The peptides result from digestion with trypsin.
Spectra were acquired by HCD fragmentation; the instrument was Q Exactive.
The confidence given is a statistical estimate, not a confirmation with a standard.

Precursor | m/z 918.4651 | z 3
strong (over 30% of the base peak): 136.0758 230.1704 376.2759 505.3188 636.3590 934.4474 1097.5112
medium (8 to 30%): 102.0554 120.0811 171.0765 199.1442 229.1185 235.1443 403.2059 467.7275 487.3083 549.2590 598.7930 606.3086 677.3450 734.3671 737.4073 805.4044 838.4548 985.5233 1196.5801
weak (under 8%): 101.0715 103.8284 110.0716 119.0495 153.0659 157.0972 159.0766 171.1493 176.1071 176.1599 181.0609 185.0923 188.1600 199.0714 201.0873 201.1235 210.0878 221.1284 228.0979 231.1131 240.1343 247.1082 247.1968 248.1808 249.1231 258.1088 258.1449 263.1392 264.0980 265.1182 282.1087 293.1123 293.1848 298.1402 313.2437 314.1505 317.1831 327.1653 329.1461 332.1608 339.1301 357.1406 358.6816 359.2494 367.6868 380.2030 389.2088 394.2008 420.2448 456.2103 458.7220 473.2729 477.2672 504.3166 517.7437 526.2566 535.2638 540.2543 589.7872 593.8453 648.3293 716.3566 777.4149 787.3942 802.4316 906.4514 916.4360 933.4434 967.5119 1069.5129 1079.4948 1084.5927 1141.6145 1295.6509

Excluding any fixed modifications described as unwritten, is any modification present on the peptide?
Yes, specifically a TMT 6/10/11-plex tag on the N-terminus, oxidation to kynurenine on W1 and a TMT 6/10/11-plex tag on K21.

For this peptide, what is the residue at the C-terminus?
Lysine, written K.

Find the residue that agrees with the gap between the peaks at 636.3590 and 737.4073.
The gap amounts to 101.0483; the matching residue is threonine (T) at residue mass 101.0477.

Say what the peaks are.
- 376.2759: y1
- 505.3188: y2
- 636.3590: y3
- 737.4073: y4
- 838.4548: y5
- 985.5233: y6
- 1084.5927: y7
- 1141.6145: y8
- 420.2448: b1
- 477.2672: b2
- 606.3086: b3
- 677.3450: b4
- 734.3671: b5
- 805.4044: b6
- 934.4474: b7
- 1097.5112: b8
- 1196.5801: b9
- 1295.6509: b10
- 359.2494: y1-NH3
- 487.3083: y2-H2O
- 967.5119: y6-H2O
- 716.3566: b5-H2O
- 787.3942: b6-H2O
- 916.4360: b7-H2O
- 1079.4948: b8-H2O
- 777.4149: a6
- 906.4514: a7
- 1069.5129: a8
- 157.0972: internal-GV
- 159.0766: internal-TG
- 171.1493: internal-VV-CO
- 199.1442: internal-VV
- 201.0873: internal-EA
- 201.1235: internal-VE-CO
- 221.1284: internal-FT-CO
- 229.1185: internal-VE
- 231.1131: internal-FT-H2O
- 235.1443: internal-YV-CO
- 240.1343: internal-TGV-H2O
- 249.1231: internal-FT
- 258.1088: internal-GEA
- 258.1449: internal-TGV
- 263.1392: internal-YV
- 265.1182: internal-EY-CO
- 293.1123: internal-EY
- 329.1461: internal-EAGA
- 102.0554: imm(E)
- 120.0811: imm(F)
- 136.0758: imm(Y)
- 230.1704: cleaved tag

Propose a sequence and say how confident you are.
[TMT6plex]-W[Trp->Kynurenin]GEAGAEYVVESTGVFTTMEK[TMT6plex] [90%]